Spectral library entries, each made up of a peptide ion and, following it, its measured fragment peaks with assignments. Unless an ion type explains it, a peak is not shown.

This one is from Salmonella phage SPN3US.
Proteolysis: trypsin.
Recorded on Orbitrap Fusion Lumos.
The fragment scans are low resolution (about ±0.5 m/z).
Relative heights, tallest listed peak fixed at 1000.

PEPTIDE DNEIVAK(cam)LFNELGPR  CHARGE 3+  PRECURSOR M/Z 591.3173
<peaks>
1201.60 = 148 b10 or y10
946.42 = 210 y8 isotope
945.45 = 910 y8
833.32 = 166 y7 isotope
832.37 = 915 y7
763.01 = 91 y13-H2O++
707.53 = 382 y12++
686.31 = 91 y6 isotope
685.32 = 533 y6
650.93 = 1000 y11++
601.45 = 721 y10++ or b10++
571.32 = 251 y5 or b5
565.92 = 622 y9++
472.24 = 114 b4
442.36 = 428 y4
359.17 = 658 b3
341.23 = 108 b3-H2O
331.19 = 116 a3
329.28 = 409 y3
272.24 = 111 y2
255.20 = 92 y2-NH3
230.22 = 734 b2
175.25 = 96 y1
</peaks>
Estimated confidence: probable